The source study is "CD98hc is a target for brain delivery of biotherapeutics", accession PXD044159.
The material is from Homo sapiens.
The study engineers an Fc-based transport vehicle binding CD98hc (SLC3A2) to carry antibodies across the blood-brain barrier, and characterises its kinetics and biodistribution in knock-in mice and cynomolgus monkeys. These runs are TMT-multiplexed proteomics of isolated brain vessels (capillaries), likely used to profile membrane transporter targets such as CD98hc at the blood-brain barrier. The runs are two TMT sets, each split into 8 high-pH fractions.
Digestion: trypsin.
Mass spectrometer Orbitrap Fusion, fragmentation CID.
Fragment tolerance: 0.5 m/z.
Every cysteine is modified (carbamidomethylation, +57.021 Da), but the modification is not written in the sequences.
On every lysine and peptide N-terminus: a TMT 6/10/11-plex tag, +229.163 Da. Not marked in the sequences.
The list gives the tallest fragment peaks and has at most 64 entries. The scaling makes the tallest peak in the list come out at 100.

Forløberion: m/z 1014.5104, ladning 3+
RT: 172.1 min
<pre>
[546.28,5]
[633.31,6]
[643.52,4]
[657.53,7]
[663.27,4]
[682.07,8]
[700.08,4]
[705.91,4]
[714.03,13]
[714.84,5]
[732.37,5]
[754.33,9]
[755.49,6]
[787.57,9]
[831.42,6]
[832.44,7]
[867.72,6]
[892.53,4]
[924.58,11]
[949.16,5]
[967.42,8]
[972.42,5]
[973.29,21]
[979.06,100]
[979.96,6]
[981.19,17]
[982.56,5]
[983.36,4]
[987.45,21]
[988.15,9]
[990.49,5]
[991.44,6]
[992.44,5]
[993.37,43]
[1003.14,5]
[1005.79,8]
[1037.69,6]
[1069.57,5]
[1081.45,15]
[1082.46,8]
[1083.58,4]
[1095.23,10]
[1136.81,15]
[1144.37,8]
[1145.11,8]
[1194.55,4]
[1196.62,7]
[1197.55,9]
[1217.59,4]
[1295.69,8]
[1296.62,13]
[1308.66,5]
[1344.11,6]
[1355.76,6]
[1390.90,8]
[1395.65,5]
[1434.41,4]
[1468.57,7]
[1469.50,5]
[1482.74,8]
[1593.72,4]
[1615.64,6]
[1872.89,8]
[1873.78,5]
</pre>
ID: KFSTM(+15.99)PFLFCNINNVCNFASR
Posterior probability: 99%
PTMs: oxidation on M5 | Monoisotopic mass: 3040.5127 Da | Precursor mass error: -1.1 ppm | Share of listed intensity explained: 35% | Source protein: Collagen alpha-1(IV) chain (COL4A1, P02462) | Organism: Homo sapiens | Measured neutral mass: 3040.509 Da | Order not fixed by the main ion series: K1-M5, P6-F7, C16-A19
Fragment assignments:
* 657.53 = b7^2+
* 714.03 = b8^2+
* 754.33 = y6
* 787.57 = b9^2+
* 867.72 = b10^2+
* 924.58 = b11^2+
* 967.42 = y8
* 981.19 = b12^2+
* 987.45 = y16^2+
* 1069.57 = b5
* 1081.45 = y9
* 1082.46 = y9 13C
* 1095.23 = b14^2+
* 1144.37 = b15^2+
* 1194.55 = y10
* 1295.69 = b7-H2O
* 1296.62 = b7-NH3
* 1308.66 = y11
* 1390.90 = b19^2+
* 1434.41 = b20^2+
* 1468.57 = y12
* 1469.50 = y12 13C
* 1615.64 = y13